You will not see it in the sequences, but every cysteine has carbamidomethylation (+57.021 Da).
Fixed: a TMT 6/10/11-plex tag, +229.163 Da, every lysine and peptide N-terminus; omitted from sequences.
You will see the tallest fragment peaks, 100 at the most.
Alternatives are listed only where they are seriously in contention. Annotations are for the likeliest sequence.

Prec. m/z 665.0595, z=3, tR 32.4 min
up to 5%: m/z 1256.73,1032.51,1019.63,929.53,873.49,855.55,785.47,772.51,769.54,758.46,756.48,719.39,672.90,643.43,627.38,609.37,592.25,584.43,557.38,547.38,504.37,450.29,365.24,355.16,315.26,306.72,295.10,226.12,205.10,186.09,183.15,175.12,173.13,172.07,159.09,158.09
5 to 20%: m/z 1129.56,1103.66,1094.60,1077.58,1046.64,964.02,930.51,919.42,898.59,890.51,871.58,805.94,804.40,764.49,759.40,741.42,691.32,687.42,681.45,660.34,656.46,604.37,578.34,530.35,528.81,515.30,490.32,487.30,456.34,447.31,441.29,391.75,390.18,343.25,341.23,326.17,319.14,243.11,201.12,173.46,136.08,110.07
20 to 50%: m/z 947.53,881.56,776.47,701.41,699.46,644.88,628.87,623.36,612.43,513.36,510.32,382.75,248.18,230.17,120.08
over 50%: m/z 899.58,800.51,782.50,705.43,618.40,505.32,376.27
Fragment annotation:
y1 376.27
y2 505.32
y3 618.40
y4 705.43
y5 776.47
y6 890.51
y7 947.53
y8 1094.60
b1 343.25
b2 456.34
b3 513.36
b4 612.43
b5 699.46
b6 800.51
b7 899.58
b8 1046.64
b9 1103.66
y2-18 487.30
y4-18 687.42
y5-18 758.46
y6-17 873.49
y7-18 929.53
y7-17 930.51
y8-17 1077.58
b5-18 681.45
b6-18 782.50
b7-18 881.56
a1 315.26
a4 584.43
a6 772.51
a7 871.58
int(NA-28) 158.09
int(GN) 172.07
int(TV-28) 173.13
int(NA) 186.09
int(TV) 201.12
int(FG) 205.10
int(GNA) 243.11
int(FGN) 319.14
int(FGNA) 390.18
F immonium 120.08
intact tag 230.17
Hits:
#1 ILGVSTVFGNASLEK [secure]
Modified residues: only the fixed ones
Molecular formula: C85[13C]8H155N19[15N]2O26
Calculated monoisotopic mass: 1992.1661 Da
Bonds covered: 14 of 14
Taxon: Chaetomium thermophilum
Neutral mass: 1992.157 Da
Residues the ladder does not order: none

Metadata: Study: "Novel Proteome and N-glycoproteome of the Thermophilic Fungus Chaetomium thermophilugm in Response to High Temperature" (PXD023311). Sample source (organism): Thermochaetoides thermophila. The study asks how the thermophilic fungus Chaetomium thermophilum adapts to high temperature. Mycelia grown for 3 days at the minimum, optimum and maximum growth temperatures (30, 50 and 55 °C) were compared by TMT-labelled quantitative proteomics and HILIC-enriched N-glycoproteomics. Experimental condition: strain: CGMCC 3.17990; material: mycelium; medium: CCM medium; time: 3 days growth; temperature: 30, 50 and 55 °C mixed in one TMT set; fraction: 5. Peptides were produced with trypsin as the protease. Data were collected with HCD fragmentation on Q Exactive Plus.